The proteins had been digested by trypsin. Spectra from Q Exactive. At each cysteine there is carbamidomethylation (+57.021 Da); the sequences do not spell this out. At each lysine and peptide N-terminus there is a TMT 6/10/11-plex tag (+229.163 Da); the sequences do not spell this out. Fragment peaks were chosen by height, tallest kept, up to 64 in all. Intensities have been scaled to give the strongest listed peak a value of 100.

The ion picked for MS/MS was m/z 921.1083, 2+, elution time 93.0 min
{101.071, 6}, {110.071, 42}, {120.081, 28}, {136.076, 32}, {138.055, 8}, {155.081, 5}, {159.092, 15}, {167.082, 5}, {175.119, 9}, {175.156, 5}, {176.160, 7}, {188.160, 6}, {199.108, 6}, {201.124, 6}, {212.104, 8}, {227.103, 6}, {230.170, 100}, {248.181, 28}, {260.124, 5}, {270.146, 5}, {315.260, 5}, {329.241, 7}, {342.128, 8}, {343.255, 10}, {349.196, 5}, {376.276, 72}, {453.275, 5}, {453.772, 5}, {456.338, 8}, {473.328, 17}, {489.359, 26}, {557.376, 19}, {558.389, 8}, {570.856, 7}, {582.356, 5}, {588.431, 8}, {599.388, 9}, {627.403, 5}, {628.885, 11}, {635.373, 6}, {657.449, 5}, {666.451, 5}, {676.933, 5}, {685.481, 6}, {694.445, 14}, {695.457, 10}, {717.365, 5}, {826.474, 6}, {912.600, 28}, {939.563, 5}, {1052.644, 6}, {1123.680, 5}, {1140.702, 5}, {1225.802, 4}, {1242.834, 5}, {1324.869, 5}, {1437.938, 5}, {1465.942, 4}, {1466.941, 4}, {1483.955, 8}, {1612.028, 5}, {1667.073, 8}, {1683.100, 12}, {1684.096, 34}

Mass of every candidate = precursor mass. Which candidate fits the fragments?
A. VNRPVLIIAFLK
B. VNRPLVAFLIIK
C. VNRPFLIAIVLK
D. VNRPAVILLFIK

C - VNRPFLIAIVLK. For the b and y ions, the match counts are 7 for A, 7 for B, 11 for C and 7 for D.

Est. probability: 99%
Assigned peaks:
F immonium 120.08
whole tag 230.17
b1 329.24
y1 376.28
y2 489.36
b8²⁺ 570.86
b3-NH3 582.36
y3 588.43
b3 599.39
b9²⁺ 627.40
b10²⁺ 676.93
b5-NH3 826.47
prec-NH3²⁺ 912.60
b6-NH3 939.56
b7-NH3 1052.64
b8-NH3 1123.68
b8 1140.70
y9-NH3 1225.80
y9 1242.83
b11 1465.94
b11 iso1 1466.94